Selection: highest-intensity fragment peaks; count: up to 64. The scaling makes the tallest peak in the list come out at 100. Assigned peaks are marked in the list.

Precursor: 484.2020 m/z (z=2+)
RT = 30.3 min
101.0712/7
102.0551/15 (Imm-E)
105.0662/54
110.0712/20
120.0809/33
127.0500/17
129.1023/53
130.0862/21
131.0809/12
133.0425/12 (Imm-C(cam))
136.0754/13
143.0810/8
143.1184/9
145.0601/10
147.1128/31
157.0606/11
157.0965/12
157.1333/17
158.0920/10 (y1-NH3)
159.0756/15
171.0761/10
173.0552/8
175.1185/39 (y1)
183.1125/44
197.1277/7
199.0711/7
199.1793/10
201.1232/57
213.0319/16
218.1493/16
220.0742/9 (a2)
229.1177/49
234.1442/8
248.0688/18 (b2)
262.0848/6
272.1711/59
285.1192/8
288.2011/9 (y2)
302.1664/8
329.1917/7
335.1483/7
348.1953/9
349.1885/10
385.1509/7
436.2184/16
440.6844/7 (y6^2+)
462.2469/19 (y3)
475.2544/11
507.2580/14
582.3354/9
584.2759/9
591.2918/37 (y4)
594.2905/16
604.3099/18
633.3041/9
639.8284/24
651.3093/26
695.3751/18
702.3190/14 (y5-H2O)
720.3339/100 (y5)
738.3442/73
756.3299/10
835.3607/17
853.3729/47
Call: SC[+57.0215]EEC[+71.0371]LR (prob. 90%)
Molecular formula: C36H62N12O15S2
Theoretical neutral mass: 966.3899 Da
Mass error: -0.5 ppm
Matched intensity: 22%
Bonds covered: 6 of 6
From protein: Pituitary tumor-transforming gene 1 protein-interacting protein (Pttg1ip, Q8R143)
Protein positions: 44-50
Order taken from the database: none

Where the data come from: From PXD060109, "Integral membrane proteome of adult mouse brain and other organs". Biological source: Mus musculus. Sample details: genotype: wild type; material: bladder; extract: integral membrane fraction (carbonate-extracted); time: adult. Proteins were digested with trypsin.